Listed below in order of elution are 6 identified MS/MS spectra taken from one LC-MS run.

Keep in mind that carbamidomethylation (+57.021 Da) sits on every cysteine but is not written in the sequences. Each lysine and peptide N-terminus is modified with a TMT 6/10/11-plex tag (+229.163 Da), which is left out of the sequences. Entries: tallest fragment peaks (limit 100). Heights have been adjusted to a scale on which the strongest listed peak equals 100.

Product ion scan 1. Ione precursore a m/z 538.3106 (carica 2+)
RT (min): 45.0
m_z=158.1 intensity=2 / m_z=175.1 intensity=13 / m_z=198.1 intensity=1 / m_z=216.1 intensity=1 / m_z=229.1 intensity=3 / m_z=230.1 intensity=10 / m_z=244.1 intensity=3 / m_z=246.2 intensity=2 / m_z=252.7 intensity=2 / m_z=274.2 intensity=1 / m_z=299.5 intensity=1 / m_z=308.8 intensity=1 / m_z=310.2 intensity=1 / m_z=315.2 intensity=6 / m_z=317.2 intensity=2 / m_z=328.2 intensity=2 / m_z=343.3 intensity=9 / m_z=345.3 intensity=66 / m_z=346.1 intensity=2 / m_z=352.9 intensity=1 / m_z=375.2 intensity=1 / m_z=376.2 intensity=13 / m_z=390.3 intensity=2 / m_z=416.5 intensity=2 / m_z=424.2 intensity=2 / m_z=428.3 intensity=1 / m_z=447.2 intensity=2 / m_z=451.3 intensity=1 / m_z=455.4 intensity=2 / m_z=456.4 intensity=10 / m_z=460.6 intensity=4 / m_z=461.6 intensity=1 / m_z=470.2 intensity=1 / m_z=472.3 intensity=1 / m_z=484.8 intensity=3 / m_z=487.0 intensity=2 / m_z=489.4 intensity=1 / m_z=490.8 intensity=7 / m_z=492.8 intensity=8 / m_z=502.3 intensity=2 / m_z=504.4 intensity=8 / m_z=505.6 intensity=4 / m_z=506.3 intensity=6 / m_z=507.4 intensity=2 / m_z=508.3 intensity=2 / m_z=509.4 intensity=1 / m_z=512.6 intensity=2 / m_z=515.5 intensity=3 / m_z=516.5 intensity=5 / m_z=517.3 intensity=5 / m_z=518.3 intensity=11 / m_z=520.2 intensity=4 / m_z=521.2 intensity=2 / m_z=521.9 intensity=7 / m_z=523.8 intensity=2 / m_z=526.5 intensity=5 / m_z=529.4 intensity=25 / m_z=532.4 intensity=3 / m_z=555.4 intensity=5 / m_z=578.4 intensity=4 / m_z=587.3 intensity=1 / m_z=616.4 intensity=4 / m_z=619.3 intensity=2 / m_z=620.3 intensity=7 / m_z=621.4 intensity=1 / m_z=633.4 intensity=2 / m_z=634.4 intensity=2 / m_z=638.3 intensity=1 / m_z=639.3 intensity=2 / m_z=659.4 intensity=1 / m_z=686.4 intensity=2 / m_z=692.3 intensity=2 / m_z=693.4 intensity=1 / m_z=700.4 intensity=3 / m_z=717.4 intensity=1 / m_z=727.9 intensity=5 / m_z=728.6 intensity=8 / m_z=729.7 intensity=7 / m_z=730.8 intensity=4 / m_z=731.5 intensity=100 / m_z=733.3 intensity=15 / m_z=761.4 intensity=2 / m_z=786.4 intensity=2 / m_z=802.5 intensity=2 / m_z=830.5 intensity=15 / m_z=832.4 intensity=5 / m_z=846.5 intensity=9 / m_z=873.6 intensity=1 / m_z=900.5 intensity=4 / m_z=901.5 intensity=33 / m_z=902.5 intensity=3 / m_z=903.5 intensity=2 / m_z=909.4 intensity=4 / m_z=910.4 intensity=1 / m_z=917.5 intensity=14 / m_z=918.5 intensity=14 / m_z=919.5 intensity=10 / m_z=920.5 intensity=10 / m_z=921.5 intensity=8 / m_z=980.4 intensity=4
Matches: {"LICDVAR": "very high"}
Fragment annotation: 175.1 is y1 | 229.1 is y2-NH3 | 315.2 is a1 | 343.3 is b1 | 345.3 is y3 | 456.4 is b2 | 529.4 is precursor-H2O²⁺ | 616.4 is b3 | 620.3 is y5 | 621.4 is y5 M+1 | 731.5 is b4 | 733.3 is y6 | 802.5 is a5 | 830.5 is b5 | 901.5 is b6 | 902.5 is b6 M+1

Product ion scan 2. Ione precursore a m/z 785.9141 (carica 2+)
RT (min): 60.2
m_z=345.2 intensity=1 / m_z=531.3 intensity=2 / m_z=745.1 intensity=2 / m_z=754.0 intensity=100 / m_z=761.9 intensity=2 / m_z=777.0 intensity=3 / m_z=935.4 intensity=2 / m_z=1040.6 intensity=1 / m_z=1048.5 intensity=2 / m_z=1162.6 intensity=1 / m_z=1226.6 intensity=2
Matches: {"DGEFQELM(+15.99)K": "high"}
Fragment annotation: 345.2 is b1 | 531.3 is b3 | 777.0 is precursor-H2O²⁺ | 935.4 is b6 | 1040.6 is y6 | 1048.5 is b7 | 1226.6 is y8

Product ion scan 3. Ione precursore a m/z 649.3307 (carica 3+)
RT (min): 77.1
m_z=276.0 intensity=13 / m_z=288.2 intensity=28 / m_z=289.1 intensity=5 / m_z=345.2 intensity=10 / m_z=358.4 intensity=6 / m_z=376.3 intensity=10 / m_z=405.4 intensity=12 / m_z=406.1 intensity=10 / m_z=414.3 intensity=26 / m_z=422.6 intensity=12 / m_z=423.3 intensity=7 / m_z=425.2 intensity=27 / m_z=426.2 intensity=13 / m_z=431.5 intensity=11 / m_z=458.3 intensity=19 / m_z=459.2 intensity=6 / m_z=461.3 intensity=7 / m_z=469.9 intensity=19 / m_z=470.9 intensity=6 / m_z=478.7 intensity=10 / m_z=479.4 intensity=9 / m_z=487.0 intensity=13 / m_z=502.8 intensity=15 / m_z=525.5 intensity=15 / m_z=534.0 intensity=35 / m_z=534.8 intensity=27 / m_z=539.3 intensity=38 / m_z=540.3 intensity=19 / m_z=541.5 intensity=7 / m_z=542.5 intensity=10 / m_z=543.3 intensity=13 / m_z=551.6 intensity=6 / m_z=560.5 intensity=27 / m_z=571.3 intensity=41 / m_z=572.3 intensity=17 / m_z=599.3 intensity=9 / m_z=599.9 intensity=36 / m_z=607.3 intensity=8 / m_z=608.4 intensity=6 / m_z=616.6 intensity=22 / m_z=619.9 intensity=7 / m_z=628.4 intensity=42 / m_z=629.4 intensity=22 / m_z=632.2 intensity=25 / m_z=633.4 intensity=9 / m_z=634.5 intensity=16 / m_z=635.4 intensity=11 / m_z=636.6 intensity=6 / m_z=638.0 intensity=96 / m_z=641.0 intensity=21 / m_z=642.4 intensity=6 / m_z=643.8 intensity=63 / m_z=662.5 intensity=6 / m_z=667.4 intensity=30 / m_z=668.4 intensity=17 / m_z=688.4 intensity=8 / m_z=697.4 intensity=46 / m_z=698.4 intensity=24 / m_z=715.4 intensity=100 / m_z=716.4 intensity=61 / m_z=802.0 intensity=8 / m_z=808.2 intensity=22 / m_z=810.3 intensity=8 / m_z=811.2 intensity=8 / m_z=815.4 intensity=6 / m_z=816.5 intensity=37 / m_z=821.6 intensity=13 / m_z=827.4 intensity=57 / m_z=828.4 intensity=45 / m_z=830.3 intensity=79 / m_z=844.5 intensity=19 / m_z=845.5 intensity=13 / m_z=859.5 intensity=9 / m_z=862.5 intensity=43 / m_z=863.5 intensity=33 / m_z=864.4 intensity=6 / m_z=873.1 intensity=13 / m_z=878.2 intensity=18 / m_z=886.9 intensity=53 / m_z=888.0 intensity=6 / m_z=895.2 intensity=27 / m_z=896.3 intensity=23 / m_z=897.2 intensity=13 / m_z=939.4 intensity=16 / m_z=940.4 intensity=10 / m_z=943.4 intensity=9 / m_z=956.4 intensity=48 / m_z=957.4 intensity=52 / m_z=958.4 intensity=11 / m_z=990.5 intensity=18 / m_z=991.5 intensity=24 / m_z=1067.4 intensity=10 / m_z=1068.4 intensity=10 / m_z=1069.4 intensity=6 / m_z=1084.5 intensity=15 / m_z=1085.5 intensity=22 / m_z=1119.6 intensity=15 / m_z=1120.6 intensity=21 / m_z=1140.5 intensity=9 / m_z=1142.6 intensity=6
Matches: {"DILGSFQECQNHLR": "very high"}
Fragment annotation: 288.2 is y2 | 345.2 is b1 | 414.3 is y6²⁺ | 425.2 is y3 | 458.3 is b2 | 459.2 is b2 M+1 | 478.7 is y7²⁺ | 539.3 is y4 | 560.5 is b8²⁺ | 571.3 is b3 | 572.3 is b3 M+1 | 628.4 is b4 | 629.4 is b4 M+1 | 667.4 is y5 | 668.4 is y5 M+1 | 688.4 is y11²⁺ | 697.4 is b5-H2O | 698.4 is b5-H2O M+1 | 715.4 is b5 | 810.3 is y6-NH3 | 827.4 is y6 | 830.3 is b12²⁺ | 862.5 is b6 | 886.9 is b13²⁺ | 956.4 is y7 | 990.5 is b7 | 1084.5 is y8 | 1119.6 is b8

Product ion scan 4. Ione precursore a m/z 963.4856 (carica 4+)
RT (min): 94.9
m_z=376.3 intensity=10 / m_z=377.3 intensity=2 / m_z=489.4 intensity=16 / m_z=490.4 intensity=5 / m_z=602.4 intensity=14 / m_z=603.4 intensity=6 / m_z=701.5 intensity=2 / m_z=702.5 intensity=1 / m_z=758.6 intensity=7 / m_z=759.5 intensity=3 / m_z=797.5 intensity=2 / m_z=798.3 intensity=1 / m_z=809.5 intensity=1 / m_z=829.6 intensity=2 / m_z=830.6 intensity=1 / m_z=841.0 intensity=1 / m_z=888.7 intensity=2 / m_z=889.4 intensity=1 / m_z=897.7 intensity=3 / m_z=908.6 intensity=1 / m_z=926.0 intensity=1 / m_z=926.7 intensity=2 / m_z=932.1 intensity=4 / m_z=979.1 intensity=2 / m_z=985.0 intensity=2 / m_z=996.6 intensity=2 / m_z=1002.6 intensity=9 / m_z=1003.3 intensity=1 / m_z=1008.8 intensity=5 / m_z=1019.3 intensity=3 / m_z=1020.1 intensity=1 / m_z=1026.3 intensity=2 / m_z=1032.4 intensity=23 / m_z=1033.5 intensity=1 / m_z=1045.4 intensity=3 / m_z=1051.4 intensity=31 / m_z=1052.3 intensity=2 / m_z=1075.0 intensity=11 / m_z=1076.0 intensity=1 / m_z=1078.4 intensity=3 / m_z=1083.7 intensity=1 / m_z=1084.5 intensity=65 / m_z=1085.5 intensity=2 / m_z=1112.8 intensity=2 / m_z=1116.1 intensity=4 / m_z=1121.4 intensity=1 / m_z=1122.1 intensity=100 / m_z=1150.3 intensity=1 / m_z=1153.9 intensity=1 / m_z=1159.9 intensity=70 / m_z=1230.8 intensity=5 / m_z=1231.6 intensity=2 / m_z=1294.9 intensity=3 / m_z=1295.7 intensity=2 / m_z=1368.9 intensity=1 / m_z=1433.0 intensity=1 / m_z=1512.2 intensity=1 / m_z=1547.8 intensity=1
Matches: {"HTEVLPAEEENDSLGADGTHGAGAM(+15.99)ESAAGVLIK": "high"}
Fragment annotation: 376.3 is y1 | 377.3 is y1 M+1 | 489.4 is y2 | 490.4 is y2 M+1 | 602.4 is y3 | 603.4 is y3 M+1 | 701.5 is y4 | 702.5 is y4 M+1 | 758.6 is y5 | 759.5 is y5 M+1 | 829.6 is y6 | 830.6 is y6 M+1 | 897.7 is b14²⁺ | 1002.6 is b28-NH3³⁺ or b28-H2O³⁺ | 1019.3 is b17²⁺ | 1230.8 is b22²⁺ | 1294.9 is b24²⁺

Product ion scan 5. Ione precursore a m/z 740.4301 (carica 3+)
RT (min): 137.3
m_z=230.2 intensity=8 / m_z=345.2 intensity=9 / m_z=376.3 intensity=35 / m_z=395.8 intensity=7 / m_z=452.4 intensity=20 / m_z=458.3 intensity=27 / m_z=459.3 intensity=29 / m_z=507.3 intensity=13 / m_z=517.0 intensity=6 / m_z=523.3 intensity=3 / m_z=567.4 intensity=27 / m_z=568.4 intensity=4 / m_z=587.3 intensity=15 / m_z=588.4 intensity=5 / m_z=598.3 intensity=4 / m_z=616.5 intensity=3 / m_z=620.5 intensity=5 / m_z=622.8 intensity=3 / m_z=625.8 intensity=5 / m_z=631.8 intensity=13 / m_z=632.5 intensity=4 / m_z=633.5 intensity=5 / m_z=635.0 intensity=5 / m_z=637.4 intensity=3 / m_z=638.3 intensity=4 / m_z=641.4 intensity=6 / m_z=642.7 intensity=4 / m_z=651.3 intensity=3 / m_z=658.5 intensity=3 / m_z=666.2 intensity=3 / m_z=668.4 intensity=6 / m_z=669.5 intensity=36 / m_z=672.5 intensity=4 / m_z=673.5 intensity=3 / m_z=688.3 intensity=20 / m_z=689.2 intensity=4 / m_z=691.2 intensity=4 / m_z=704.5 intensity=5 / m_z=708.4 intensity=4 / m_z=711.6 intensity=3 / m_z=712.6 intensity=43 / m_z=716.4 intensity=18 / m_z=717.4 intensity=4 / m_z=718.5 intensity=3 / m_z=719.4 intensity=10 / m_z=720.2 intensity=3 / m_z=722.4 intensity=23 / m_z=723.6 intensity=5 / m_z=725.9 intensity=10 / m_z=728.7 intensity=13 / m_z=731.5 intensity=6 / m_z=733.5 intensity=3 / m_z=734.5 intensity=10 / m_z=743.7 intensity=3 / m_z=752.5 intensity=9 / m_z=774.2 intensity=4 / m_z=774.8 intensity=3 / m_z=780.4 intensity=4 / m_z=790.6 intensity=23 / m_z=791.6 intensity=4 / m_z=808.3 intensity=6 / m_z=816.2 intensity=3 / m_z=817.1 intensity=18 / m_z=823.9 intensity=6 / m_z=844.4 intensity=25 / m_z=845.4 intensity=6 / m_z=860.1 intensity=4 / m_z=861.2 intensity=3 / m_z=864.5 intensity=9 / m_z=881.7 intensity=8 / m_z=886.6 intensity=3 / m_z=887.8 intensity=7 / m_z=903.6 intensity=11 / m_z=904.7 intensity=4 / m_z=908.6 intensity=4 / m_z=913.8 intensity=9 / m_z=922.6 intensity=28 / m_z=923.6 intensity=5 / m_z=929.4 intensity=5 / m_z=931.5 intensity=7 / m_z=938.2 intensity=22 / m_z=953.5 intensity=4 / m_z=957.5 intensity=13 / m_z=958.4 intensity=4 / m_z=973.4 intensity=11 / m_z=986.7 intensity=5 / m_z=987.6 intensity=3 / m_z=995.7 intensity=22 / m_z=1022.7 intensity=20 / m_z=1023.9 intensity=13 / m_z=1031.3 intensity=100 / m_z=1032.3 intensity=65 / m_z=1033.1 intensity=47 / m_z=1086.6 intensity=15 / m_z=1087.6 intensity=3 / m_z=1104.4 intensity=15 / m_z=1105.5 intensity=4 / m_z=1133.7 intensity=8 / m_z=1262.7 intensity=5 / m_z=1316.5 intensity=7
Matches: {"DLEEQIETELGKK": "very high"}
Fragment annotation: 345.2 is b1 | 376.3 is y1 | 395.8 is y3²⁺ | 452.4 is y4²⁺ | 458.3 is b2 | 459.3 is y8³⁺ | 567.4 is y6²⁺ | 587.3 is b3 | 588.4 is b3 M+1 | 631.8 is y7²⁺ | 688.3 is y8²⁺ or a4 | 716.4 is b4 | 717.4 is b4 M+1 | 733.5 is y2 | 734.5 is precursor-H2O³⁺ | 752.5 is y9²⁺ | 790.6 is y3 | 791.6 is y3 M+1 | 817.1 is y10²⁺ | 844.4 is b5 | 845.4 is b5 M+1 | 881.7 is y11²⁺ | 886.6 is y4-NH3 | 903.6 is y4 | 904.7 is y4 M+1 | 922.6 is b12²⁺ | 938.2 is y12²⁺ | 957.5 is b6 | 958.4 is b6 M+1 | 1086.6 is b7 | 1087.6 is b7 M+1 | 1133.7 is y6 | 1262.7 is y7

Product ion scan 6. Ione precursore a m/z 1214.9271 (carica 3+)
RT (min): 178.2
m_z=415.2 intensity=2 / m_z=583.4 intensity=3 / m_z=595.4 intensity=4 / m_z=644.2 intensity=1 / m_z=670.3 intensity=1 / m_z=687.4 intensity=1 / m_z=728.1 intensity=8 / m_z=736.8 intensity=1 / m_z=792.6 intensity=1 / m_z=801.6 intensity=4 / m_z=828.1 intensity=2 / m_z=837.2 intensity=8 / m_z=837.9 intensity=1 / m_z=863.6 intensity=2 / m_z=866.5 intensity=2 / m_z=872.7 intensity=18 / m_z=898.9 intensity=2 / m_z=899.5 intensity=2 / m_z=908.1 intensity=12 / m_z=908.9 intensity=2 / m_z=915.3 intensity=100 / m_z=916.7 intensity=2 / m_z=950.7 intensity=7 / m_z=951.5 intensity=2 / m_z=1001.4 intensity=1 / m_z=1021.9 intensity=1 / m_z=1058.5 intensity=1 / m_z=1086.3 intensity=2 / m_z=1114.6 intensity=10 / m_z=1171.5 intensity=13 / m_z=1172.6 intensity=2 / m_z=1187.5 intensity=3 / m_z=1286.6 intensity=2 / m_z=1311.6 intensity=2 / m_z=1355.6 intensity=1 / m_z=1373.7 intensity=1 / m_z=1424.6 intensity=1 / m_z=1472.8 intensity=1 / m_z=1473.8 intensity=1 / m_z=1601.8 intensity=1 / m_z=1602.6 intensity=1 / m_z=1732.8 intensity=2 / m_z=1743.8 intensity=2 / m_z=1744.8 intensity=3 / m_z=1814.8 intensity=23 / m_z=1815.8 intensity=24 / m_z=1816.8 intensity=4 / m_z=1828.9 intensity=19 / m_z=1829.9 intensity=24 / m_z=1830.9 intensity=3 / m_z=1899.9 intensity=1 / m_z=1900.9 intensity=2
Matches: {"GQPASDTDGLDSVEAAAPPPILSSSVEWSTSGER": "high"}
Fragment annotation: 415.2 is b2 | 583.4 is b4 | 670.3 is b5 | 728.1 is b13-H2O²⁺ | 801.6 is b14²⁺ | 837.2 is b15²⁺ | 872.7 is b16²⁺ | 908.1 is b17²⁺ | 915.3 is y17²⁺ | 950.7 is y18²⁺ | 1001.4 is b8 | 1058.5 is b9 | 1086.3 is y21²⁺ | 1171.5 is b10 | 1172.6 is b10 M+1 | 1286.6 is b11 | 1311.6 is y12 | 1743.8 is b16 | 1814.8 is b17 | 1815.8 is b17 M+1 | 1828.9 is y17 | 1829.9 is y17 M+1 | 1899.9 is y18

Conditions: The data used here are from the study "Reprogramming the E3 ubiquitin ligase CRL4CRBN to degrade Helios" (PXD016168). The sample was obtained from Homo sapiens. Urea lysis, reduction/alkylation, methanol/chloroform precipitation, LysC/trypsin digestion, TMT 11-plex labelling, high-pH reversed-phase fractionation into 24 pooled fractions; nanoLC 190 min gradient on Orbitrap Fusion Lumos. Protein cleavage by trypsin. How were the spectra acquired? On Orbitrap Fusion Lumos, using CID. Fragments were measured at unit resolution, so match them within 0.5 m/z.